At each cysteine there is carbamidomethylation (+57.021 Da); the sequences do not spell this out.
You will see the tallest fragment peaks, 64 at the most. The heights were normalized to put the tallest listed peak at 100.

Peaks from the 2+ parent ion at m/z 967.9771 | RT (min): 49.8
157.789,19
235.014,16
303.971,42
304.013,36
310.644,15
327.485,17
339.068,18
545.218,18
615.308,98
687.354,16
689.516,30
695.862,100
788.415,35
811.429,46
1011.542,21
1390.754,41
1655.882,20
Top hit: SEGSPSPPANSLPVPAGN[Deamidated]GAK
Confidence: possible
Observed mass: 1933.940 Da
Explained peaks:
545.218 b6
615.308 y7
687.354 y15-NH3^2
695.862 y15^2
811.429 y9
1011.542 y11

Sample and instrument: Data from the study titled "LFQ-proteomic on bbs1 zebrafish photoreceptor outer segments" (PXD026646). Sample origin: Danio rerio. Recorded for this sample: material: photoreceptor outer segments (retina); genotype: bbs1 knockout; time: adult, 5 months; extract: sucrose gradient enriched outer segments. The digest was prepared with trypsin. Fragmentation by HCD; spectra measured on Q Exactive HF.